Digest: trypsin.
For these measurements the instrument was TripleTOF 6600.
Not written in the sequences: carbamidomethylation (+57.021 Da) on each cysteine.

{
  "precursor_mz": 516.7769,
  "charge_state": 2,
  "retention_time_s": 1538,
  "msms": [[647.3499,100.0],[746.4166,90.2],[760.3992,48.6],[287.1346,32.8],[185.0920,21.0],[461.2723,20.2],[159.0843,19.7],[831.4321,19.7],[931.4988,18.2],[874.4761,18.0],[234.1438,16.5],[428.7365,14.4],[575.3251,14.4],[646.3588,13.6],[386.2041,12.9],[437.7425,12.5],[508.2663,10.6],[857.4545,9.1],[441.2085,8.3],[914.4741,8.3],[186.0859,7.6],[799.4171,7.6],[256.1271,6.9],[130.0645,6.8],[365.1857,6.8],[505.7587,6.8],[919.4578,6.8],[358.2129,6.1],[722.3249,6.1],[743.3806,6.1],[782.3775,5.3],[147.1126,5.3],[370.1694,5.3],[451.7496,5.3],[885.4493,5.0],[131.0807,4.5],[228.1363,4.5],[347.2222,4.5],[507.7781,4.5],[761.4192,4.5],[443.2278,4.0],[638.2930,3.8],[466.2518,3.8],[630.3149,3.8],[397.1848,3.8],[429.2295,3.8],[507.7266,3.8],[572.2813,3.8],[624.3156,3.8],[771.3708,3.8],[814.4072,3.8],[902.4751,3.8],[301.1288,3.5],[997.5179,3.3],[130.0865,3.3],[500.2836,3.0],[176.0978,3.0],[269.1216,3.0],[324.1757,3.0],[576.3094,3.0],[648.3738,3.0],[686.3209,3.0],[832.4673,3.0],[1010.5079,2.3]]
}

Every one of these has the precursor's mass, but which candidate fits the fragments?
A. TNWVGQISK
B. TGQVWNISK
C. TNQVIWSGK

(B)

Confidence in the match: secure
Assigned peaks: [(147.11, "y1"), (234.14, "y2"), (461.27, "y4"), (647.35, "y5"), (324.18, "y5^2"), (746.42, "y6"), (874.48, "y7"), (437.74, "y7^2"), (931.50, "y8"), (466.25, "y8^2"), (287.13, "b3"), (386.20, "b4"), (572.28, "b5"), (686.32, "b6"), (799.42, "b7"), (130.09, "y1-17"), (857.45, "y7-17"), (428.74, "y7-18^2"), (429.23, "y7-17^2"), (914.47, "y8-17"), (269.12, "b3-18"), (782.38, "b7-17"), (131.08, "a2"), (508.27, "parent-17^2"), (186.09, "int. GQ"), (301.13, "int. WN")]